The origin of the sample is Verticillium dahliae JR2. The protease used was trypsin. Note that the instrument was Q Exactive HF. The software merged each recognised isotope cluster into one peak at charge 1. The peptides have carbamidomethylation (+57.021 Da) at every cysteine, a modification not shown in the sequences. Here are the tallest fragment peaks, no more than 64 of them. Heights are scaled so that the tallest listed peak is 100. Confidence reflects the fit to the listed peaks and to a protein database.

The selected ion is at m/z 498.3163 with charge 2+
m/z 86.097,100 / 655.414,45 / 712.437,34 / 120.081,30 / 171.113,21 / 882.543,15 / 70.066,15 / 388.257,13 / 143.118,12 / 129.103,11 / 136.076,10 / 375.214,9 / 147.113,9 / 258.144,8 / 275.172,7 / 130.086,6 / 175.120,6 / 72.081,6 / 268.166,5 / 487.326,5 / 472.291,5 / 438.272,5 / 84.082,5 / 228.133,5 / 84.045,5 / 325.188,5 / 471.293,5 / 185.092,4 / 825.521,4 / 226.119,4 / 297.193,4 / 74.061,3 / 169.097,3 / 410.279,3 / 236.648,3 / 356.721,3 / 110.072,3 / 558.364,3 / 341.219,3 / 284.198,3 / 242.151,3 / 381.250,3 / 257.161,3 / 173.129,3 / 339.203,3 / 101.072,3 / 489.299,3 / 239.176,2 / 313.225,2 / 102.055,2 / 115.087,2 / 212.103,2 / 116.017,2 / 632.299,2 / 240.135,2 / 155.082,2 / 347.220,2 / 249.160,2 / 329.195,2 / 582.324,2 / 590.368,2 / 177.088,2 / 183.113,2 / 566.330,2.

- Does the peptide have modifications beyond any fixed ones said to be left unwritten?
  No, none.

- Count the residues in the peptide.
  Peptide length = 10 residues.

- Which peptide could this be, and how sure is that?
  LGLGPAVIQK (near certain)

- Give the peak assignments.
  70.066 P immonium
72.081 V immonium
84.045 Q-NH3 immonium
84.082 K-NH3 immonium
86.097 L/I immonium
101.072 Q immonium
129.103 y1-H2O
130.086 y1-NH3
143.118 a2
147.113 y1
155.082 int GP
169.097 int PA
171.113 b2
226.119 int GPA
228.133 int GLG
242.151 int IQ
257.161 y2-H2O
258.144 y2-NH3
268.166 int LGP
275.172 y2
284.198 b3
313.225 a4
325.188 int GLGP
339.203 int LGPA
341.219 b4
356.721 y7(2+)
381.250 int PAVI
388.257 y3
410.279 a5
438.272 b5
487.326 y4
558.364 y5
590.368 b7-H2O
655.414 y6
712.437 y7
825.521 y8
882.543 y9

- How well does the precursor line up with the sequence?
  The m/z should be 498.3160 in theory, so the error is +0.5 ppm.

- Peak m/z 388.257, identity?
  The peak at m/z 388.257 is assigned to y3, which represents the last 3 residues (IQK), charge 1+.